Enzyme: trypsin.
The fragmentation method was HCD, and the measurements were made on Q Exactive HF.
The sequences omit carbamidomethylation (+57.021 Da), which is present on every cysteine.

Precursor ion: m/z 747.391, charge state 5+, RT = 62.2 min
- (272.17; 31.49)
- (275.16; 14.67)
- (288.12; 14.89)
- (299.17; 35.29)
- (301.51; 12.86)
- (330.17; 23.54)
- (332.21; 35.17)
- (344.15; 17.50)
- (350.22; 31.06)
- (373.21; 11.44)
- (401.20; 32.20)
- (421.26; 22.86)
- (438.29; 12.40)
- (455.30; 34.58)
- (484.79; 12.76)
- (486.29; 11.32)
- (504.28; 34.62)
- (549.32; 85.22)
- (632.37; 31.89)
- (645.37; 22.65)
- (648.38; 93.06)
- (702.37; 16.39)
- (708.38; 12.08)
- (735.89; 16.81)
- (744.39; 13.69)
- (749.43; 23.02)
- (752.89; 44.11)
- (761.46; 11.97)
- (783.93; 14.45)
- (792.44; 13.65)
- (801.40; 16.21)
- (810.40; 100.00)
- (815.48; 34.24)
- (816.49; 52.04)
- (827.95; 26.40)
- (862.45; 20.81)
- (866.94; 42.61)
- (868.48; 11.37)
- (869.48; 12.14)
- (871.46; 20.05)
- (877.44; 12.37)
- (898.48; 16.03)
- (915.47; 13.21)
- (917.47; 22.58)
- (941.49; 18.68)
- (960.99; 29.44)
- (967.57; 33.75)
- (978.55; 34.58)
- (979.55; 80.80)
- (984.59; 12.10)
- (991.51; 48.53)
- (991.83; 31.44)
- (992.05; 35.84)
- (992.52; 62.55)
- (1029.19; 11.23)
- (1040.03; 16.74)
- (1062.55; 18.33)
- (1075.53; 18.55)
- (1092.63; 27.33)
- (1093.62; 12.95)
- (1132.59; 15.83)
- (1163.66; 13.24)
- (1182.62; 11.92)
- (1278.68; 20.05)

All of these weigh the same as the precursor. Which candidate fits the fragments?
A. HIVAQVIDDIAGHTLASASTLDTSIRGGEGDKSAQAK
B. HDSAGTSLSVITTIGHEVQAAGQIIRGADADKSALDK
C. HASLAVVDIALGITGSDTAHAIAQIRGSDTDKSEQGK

A, that is, HIVAQVIDDIAGHTLASASTLDTSIRGGEGDKSAQAK. Totals of matched b and y ions: 23 for A, 0 for B and 3 for C.

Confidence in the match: 99%
Labelled peaks: 275.16 b(5)²⁺, 299.17 internal VAQ, 330.17 internal TLD, 332.21 b(3)-H2O, 344.15 internal IDD, 350.22 b(3), 373.21 internal TLAS, 421.26 b(4), 504.28 y(5), 549.32 b(5), 632.37 y(6), 648.38 b(6), 702.37 y(14)²⁺, 735.89 b(14)²⁺, 752.89 y(15)²⁺, 761.46 b(7), 783.93 b(15)-NH3²⁺, 792.44 b(15)²⁺, 801.40 y(16)-H2O²⁺, 810.40 y(16)²⁺, 827.95 b(16)²⁺, 862.45 b(17)-H2O²⁺, 866.94 y(17)²⁺, 871.46 b(17)²⁺, 898.48 b(18)-NH3²⁺, 917.47 y(18)²⁺, 941.49 b(19)-H2O²⁺, 960.99 y(19)²⁺, 991.51 b(9), 992.52 b(20)-NH3²⁺, 1029.19 y(31)³⁺, 1040.03 y(21)²⁺, 1075.53 y(22)²⁺, 1182.62 y(24)²⁺